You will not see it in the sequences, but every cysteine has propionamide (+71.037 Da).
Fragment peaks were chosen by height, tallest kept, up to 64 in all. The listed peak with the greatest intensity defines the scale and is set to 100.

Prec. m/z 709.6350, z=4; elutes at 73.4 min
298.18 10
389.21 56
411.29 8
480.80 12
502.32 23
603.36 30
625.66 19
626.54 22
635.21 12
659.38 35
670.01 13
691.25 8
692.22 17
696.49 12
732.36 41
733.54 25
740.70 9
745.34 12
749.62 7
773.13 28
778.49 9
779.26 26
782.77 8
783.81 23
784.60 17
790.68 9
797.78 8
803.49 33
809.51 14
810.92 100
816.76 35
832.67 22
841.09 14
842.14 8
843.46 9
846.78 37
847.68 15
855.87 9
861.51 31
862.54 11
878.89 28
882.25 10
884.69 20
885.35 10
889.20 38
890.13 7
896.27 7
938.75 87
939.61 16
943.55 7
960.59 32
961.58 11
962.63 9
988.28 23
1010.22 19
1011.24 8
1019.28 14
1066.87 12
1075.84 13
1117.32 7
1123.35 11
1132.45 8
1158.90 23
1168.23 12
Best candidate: AILIDVACDPQKIDPLVVEETLNQK
ID confidence: secure
Modifications: only the fixed ones | Chemical formula: C125H211N31O41S | Share of listed intensity explained: 44% | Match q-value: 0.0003 | Neutral mass: 2834.511 Da
Fragment matches: 938.75 b17^2; 389.21 y3; 732.36 y6; 889.20 b16^2; 846.78 y22^3; 960.59 y8; 861.51 y7; 603.36 y5; 733.54 y6 13C; 988.28 b18^2; 502.32 y4; 832.67 b15^2; 670.01 b12^2; 480.80 y8^2; 696.49 b7; 961.58 y8 13C; 862.54 y7 13C; 298.18 b3; 843.46 y7-H2O; 411.29 b4; 749.62 y13^2; 943.55 y8-NH3; 1117.32 b20^2

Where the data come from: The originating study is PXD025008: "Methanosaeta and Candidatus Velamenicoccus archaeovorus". Recorded for this sample: run type: fraction series; organism: Methanosaeta and Candidatus Velamenicoccus archaeovorus (enrichment culture); material: cells; medium: methanogenic medium with limonene as carbon source; fraction: gel slice 02. Digest: trypsin. Which instrument and fragmentation? LTQ Orbitrap Velos and CID. The fragment scans are low resolution (about ±0.5 m/z).